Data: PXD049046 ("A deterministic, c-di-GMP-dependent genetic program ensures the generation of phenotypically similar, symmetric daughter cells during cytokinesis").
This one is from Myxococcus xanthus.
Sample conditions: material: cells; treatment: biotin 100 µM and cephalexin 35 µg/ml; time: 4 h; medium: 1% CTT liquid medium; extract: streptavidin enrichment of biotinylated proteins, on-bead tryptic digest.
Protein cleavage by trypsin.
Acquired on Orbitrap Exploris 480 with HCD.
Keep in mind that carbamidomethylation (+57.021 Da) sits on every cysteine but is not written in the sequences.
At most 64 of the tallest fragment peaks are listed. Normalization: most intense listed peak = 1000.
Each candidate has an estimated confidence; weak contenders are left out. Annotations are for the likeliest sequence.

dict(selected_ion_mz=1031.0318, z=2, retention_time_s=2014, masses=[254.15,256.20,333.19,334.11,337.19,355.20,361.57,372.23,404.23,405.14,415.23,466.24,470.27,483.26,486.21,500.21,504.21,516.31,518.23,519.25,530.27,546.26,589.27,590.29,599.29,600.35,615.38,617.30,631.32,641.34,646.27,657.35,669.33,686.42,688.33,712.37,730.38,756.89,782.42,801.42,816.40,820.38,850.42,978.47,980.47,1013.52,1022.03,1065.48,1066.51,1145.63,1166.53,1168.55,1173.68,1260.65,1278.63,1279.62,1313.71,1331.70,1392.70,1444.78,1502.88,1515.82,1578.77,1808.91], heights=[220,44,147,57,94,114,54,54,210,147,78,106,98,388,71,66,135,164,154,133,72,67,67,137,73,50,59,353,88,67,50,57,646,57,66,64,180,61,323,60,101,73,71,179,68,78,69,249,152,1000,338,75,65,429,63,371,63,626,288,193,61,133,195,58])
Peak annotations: 516.31: y5 | 615.38: y6 | 686.42: y7 | 1145.63: y12 | 1260.65: y13 | 1331.70: y14 | 1444.78: y15 | 1515.82: y16 | 415.23: b4 | 546.26: b5 | 617.30: b6 | 730.38: b7 | 801.42: b8 | 657.35: y14-H2O++ | 599.29: b6-H2O | 712.37: b7-H2O | 1022.03: precursor-H2O++ | 334.11: int(SDM) | 405.14: int(SDMA)
Putative peptide: VLSDMAIADPSGFAAVANIAK
Assignment confidence: highly likely, 90%
Other candidates: none
Modifications: none
Chemical formula: C91H149N23O29S
Calculated monoisotopic mass: 2060.0612 Da
Precursor mass error: -5.9 ppm
Share of listed intensity explained: 38%
Bonds covered: 9 of 20
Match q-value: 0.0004
Source protein: Large ribosomal subunit protein bL20 (rplT, Q1D6E1)
Taxon: Myxococcus xanthus
Precursor neutral mass: 2060.049 Da
Residues whose order the peaks leave open: V1-D4, P10-A14, A17-K21